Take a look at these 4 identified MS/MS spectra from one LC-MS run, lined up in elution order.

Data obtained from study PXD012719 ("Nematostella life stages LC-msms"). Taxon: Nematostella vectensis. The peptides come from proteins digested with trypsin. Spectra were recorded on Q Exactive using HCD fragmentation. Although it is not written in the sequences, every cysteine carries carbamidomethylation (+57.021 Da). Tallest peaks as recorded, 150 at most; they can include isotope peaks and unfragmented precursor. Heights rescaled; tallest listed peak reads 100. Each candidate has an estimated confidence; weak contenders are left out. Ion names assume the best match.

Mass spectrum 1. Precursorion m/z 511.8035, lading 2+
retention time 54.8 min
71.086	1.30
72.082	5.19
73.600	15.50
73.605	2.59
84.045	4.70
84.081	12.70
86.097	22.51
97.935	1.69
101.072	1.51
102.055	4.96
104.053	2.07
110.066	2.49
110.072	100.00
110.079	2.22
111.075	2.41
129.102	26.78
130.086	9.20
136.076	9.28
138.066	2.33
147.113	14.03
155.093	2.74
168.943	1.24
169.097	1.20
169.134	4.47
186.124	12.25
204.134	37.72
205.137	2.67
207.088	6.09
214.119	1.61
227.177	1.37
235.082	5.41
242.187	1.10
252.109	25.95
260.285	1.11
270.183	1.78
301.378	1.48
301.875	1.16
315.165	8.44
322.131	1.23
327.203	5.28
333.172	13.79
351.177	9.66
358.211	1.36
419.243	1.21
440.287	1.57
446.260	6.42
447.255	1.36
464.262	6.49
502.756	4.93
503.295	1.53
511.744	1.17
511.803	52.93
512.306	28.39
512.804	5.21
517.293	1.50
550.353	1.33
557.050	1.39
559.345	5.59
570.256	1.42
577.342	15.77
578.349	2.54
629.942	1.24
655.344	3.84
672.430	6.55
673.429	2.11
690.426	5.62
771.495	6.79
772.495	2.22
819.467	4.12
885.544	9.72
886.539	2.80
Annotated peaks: 72.082 Imm-V; 84.045 Imm-E-H2O; 84.081 Imm-K-NH3; 86.097 Imm-L/I; 102.055 Imm-E; 110.072 Imm-H; 111.075 Imm-H M+1; 129.102 y1-H2O; 130.086 y1-NH3; 147.113 y1; 186.124 y2-H2O; 204.134 y2; 205.137 y2 M+1; 214.119 int(NV); 227.177 int(LL); 235.082 b2-NH3; 252.109 b2; 315.165 y3-H2O; 327.203 int(NVL); 333.172 y3; 351.177 b3; 440.287 int(NVLL); 446.260 y4; 464.262 b4; 503.295 precursor-NH3++; 511.803 precursor++; 512.306 precursor++ M+1; 512.804 precursor++ M+2; 559.345 y5; 577.342 b5; 578.349 b5 M+1; 672.430 y6; 673.429 y6 M+1; 690.426 b6; 771.495 y7; 772.495 y7 M+1; 819.467 b7; 885.544 y8
Interpretation: HNVLLLEGK (very high, 99%)

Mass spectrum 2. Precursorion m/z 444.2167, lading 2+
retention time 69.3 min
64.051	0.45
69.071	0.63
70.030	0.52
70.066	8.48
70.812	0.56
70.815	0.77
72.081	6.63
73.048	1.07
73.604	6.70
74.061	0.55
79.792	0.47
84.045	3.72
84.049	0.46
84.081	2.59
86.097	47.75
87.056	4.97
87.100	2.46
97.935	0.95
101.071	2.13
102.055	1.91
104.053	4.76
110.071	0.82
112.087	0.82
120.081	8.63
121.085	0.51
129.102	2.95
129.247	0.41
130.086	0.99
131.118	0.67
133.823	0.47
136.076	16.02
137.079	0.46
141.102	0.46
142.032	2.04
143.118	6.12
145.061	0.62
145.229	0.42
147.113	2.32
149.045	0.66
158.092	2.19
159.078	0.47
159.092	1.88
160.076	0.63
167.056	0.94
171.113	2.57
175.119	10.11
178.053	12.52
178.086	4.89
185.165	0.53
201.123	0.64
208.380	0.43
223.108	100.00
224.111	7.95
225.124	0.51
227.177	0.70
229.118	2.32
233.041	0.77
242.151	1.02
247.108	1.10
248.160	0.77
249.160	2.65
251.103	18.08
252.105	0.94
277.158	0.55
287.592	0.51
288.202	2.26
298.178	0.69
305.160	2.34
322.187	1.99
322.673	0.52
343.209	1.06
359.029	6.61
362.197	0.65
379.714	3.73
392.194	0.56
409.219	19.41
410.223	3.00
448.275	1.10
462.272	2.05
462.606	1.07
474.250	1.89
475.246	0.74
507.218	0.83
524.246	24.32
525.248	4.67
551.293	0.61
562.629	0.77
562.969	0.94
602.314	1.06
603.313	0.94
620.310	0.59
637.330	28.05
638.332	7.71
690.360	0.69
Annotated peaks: 86.097 Imm-L/I; 87.100 Imm-L/I M+1; 112.087 Imm-R-NH3; 120.081 Imm-F; 121.085 Imm-F M+1; 136.076 Imm-Y; 137.079 Imm-Y M+1; 158.092 y1-NH3; 175.119 y1; 201.123 int(ID-CO); 223.108 a2; 224.111 a2 M+1; 229.118 int(ID); 251.103 b2; 252.105 b2 M+1; 305.160 y2-NH3; 322.187 y2; 392.194 y3-NH3; 409.219 y3; 410.223 y3 M+1; 507.218 y4-NH3; 524.246 y4; 525.248 y4 M+1; 637.330 y5; 638.332 y5 M+1
Interpretation: SYIDSFR (very high, 98%)

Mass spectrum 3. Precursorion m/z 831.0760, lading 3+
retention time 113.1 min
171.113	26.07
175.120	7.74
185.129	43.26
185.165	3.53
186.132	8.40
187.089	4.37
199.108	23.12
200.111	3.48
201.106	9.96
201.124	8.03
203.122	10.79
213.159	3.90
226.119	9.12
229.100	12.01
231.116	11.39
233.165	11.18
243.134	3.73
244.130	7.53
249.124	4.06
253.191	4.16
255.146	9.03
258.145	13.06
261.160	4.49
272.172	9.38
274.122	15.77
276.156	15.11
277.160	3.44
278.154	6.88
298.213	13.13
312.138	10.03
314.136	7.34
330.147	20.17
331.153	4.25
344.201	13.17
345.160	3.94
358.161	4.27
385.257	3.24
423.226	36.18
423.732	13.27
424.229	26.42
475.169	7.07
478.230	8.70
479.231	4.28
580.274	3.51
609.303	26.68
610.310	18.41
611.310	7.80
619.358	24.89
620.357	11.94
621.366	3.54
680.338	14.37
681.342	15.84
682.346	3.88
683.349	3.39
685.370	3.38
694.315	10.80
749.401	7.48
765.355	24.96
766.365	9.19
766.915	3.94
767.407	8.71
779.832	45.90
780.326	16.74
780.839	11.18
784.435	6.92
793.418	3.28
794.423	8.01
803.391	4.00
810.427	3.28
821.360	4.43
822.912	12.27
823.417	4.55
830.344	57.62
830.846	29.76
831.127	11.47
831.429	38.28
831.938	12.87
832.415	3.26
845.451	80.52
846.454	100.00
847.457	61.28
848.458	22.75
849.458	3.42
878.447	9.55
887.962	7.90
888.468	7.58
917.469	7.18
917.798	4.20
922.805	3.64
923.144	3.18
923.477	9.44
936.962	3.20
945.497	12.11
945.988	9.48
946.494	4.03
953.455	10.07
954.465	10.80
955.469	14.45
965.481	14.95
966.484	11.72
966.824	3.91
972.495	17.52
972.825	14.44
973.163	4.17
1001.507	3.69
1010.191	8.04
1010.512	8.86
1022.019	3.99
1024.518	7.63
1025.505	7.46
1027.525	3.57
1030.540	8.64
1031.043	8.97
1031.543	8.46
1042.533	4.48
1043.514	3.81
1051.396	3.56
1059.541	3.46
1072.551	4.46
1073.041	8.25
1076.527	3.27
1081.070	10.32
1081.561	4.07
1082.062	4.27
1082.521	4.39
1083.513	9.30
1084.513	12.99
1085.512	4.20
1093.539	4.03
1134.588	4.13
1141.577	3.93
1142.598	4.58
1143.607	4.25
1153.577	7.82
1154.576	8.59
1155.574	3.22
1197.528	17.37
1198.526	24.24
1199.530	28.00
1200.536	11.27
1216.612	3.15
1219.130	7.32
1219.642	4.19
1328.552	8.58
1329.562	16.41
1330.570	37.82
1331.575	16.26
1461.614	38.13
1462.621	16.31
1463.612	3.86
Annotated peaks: 203.122 a2; 231.116 b2; 278.154 y2; 344.201 b3; 580.274 y5; 685.370 b6; 694.315 y6; 765.355 y7; 766.365 y7 M+1; 767.407 b7-NH3; 784.435 b7; 878.447 y8; 965.481 y9; 966.484 y9 M+1; 1093.539 y10; 1141.577 b10
Interpretation: MVLVQNVLEDQEQSLANTSNMK (high, 90%)

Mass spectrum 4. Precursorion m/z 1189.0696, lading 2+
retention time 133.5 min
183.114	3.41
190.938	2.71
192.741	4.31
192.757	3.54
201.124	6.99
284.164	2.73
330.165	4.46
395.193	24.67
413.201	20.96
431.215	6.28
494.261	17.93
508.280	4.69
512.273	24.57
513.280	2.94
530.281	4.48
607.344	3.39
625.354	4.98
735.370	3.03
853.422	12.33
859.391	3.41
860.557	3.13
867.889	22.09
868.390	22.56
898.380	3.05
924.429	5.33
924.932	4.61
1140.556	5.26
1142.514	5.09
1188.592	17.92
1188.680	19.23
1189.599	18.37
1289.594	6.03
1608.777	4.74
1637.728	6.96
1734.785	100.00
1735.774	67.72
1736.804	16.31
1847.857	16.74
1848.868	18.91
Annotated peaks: 183.114 int(TV-H2O); 201.124 int(TV); 330.165 b3; 413.201 b4-H2O; 431.215 b4; 512.273 b5-H2O; 513.280 b5-H2O M+1; 530.281 b5; 625.354 b6-H2O; 853.422 y7; 859.391 y16-NH3++; 867.889 y16++; 868.390 y16++ M+1; 924.429 y17++; 924.932 y17++ M+1; 1142.514 y10; 1289.594 y11; 1637.728 y15; 1734.785 y16; 1735.774 y16 M+1; 1847.857 y17; 1848.868 y17 M+1
Interpretation: ETVTVLPGGSFFSSDESFAMIR (high, 90%)